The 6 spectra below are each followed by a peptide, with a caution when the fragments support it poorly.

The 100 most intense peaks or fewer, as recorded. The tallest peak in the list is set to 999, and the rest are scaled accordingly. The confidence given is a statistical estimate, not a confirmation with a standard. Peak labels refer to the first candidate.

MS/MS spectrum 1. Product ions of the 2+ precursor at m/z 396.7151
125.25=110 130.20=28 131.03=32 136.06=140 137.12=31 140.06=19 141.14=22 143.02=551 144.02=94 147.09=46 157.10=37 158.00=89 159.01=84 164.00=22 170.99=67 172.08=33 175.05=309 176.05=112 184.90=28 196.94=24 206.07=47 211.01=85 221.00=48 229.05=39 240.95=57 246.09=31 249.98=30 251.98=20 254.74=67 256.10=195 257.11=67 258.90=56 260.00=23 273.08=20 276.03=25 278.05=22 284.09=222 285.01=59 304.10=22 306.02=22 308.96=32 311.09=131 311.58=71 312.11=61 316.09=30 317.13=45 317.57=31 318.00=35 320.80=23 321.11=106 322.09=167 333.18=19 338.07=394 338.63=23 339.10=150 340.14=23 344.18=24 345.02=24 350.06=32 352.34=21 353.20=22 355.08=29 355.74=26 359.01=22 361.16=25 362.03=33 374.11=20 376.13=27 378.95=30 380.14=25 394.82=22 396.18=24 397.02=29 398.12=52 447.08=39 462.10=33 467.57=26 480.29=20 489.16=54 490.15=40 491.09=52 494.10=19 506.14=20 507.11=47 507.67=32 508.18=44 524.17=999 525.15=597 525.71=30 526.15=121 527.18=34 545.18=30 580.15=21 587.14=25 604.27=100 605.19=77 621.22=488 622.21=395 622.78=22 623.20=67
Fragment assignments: nothing assigned
Shortlist: unassigned

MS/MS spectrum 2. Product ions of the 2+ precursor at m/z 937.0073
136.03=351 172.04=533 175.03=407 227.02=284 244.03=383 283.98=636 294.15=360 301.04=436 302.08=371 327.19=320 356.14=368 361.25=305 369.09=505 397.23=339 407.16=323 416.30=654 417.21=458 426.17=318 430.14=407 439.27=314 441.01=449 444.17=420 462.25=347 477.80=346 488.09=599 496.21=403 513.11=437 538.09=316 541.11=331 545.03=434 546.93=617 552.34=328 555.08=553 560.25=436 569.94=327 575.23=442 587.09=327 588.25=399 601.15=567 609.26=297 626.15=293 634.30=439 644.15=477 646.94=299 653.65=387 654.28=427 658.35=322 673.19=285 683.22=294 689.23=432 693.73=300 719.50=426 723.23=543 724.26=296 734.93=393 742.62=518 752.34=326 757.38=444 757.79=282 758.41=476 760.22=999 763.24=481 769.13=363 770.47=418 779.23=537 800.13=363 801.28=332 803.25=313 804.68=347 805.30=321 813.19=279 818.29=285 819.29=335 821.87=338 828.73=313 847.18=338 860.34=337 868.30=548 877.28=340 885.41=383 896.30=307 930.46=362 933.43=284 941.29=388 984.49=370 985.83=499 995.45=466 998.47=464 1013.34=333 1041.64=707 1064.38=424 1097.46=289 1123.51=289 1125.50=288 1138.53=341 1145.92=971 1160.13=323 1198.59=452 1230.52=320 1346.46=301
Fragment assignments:
- y4, 416.30
- y6 +LE, 658.35
- y7 +V, 757.38
- y8 +Q, 885.41
- y9 +I, 998.47
- y11 +EA, 1198.59
- y12(2+) +F, 673.19
- b2 +GN, 172.04
- b3 +E, 301.04
Shortlist: {"GNELNFEAIQVLEGLVK": 0.90}
Chemical formula: C84H137N21O27 | Calculated monoisotopic mass: 1871.9993 Da | Mass error: +0.4 ppm | Order taken from the database: G1-N2, L4-N5, E7-A8, L12-E13, G14-K17

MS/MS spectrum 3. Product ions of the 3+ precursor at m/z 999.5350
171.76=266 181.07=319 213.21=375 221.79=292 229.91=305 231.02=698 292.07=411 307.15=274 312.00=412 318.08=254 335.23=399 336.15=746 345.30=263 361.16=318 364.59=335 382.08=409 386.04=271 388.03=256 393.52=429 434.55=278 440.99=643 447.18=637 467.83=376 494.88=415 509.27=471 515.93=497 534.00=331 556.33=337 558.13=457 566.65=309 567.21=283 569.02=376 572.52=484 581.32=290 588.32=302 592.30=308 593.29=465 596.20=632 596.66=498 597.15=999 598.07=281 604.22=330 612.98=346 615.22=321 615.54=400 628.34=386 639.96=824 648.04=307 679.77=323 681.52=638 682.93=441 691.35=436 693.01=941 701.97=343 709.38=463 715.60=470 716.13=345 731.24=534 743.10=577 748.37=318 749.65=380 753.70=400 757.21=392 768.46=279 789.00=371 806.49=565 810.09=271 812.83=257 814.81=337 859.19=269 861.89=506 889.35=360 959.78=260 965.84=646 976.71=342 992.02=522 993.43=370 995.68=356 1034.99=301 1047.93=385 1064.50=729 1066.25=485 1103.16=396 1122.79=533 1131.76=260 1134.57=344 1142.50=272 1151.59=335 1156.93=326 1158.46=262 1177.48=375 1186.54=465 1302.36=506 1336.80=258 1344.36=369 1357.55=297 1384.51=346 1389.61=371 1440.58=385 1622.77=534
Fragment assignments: nothing assigned
Shortlist: unknown

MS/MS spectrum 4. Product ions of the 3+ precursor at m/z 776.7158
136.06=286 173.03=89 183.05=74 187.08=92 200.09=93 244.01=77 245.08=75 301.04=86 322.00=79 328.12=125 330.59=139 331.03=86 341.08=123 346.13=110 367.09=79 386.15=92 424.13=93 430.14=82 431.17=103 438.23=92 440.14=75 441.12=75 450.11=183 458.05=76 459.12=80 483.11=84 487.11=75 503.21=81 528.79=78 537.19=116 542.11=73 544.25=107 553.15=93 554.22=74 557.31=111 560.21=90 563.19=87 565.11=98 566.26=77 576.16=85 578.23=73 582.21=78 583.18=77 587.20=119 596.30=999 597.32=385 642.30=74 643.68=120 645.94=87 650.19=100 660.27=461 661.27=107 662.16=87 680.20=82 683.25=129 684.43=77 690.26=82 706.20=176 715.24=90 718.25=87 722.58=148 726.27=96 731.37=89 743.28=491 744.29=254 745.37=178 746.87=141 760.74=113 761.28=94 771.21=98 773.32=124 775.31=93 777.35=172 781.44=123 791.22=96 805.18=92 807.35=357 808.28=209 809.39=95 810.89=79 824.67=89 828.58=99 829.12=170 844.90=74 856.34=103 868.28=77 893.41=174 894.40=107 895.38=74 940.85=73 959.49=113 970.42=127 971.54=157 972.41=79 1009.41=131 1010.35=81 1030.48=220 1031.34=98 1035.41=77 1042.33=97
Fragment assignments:
- y4, 450.11
- y5 +L, 563.19
- y6 +P, 660.27
- y7 +F, 807.35
- y11(2+), 596.30
- y14(2+) +TND, 760.74
- b2 +GE, 187.08
- y6-18, 642.30
- b5-18, 576.16
- immonium Y, 136.06
- y6 iso1, 661.27
Shortlist: {"GEYPFTITNDGVNIFPLGAM[Oxidation]R": 0.90}
Chemical formula: C105H158N26O32S | Calculated monoisotopic mass: 2327.1256 Da | Mass error: -0.0 ppm | Order taken from the database: G1-E2, Y3-I7, T8-D10, G11-I14, G18-R21

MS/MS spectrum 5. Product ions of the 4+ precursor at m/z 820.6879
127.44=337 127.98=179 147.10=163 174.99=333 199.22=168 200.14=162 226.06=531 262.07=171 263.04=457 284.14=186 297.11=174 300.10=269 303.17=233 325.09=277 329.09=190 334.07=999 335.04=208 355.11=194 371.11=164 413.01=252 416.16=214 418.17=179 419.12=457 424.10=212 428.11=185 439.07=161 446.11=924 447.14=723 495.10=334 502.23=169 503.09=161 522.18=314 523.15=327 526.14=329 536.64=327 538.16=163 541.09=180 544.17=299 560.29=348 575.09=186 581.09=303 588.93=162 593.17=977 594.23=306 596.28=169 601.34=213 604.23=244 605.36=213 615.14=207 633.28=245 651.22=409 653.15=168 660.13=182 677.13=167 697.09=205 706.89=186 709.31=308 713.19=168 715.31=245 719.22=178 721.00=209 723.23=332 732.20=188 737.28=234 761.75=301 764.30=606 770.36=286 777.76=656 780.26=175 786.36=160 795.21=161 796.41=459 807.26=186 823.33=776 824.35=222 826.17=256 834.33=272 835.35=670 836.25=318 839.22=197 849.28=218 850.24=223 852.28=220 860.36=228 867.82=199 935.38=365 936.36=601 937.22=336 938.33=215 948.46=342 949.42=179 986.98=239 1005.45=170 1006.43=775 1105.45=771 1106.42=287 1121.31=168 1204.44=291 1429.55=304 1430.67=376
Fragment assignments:
- y1 +K, 147.10
- y3 +GV, 303.17
- y4 +I, 416.16
- y6 +GM, 604.23
- y7 +D, 719.22
- y8 +D, 834.33
- y9 +T, 935.38
- y10 +A, 1006.43
- y11 +V, 1105.45
- y12 +V, 1204.44
- y14 +PQ, 1429.55
- y14(2+), 715.31
- y16(2+) +SQ, 823.33
- b2 +FD, 263.04
- b3 +A, 334.07
- b5 +IL, 560.29
- y11 iso1, 1106.42
Shortlist: {"FDAILPPAQGSILAIGASQPQVVATDDGMIGVK": 0.99}
Chemical formula: C146H239N37O46S | Calculated monoisotopic mass: 3278.7221 Da | Mass error: +0.1 ppm | Order taken from the database: F1-D2, P6-A17, S18-Q19, P20-Q21, G28-M29, G31-V32

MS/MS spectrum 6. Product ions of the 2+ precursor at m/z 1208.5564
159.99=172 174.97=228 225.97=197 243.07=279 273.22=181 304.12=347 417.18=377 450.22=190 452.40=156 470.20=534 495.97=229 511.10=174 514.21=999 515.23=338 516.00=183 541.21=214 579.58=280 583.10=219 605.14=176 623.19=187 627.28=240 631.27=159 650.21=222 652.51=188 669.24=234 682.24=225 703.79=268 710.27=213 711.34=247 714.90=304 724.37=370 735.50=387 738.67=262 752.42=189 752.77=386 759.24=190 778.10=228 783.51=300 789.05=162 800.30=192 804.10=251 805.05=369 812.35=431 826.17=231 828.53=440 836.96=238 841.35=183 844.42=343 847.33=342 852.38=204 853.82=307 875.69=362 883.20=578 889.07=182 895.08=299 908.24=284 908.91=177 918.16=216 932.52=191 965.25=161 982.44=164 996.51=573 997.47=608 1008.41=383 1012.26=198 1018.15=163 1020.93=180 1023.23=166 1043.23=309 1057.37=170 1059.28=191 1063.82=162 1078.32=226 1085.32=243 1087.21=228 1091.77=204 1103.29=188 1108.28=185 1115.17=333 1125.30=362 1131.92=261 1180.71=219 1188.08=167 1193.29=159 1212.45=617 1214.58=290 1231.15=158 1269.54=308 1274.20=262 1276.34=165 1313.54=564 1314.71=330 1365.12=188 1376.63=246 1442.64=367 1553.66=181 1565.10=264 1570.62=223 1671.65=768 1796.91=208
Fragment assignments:
- y1 +R, 174.97
- y2 +E, 304.12
- y3 +L, 417.18
- y4 +P, 514.21
- y5 +I, 627.28
- y6 +P, 724.37
- y9 +ANS, 996.51
- y11 +SE, 1212.45
- y12 +T, 1313.54
- y14 +EQ, 1570.62
- y15 +T, 1671.65
- b9, 1103.29
- y14-17, 1553.66
- b2-18, 243.07
- b9-18, 1085.32
- y4 iso1, 515.23
- y12 iso1, 1314.71
Shortlist: {"MENQNQTEQTSEANSPIPLER": 0.98}
Chemical formula: C97H158N30O40S | Calculated monoisotopic mass: 2415.0972 Da | Mass error: +0.4 ppm | Order taken from the database: M1-Q6, E8-Q9, S11-E12, A13-S15

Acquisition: Species: Trichodesmium erythraeum IMS101. Sample conditions: strain: IMS101. Digestion of the proteins employed trypsin. Measured on Orbitrap Fusion. Low-resolution MS/MS; allow 0.5 m/z on fragment masses.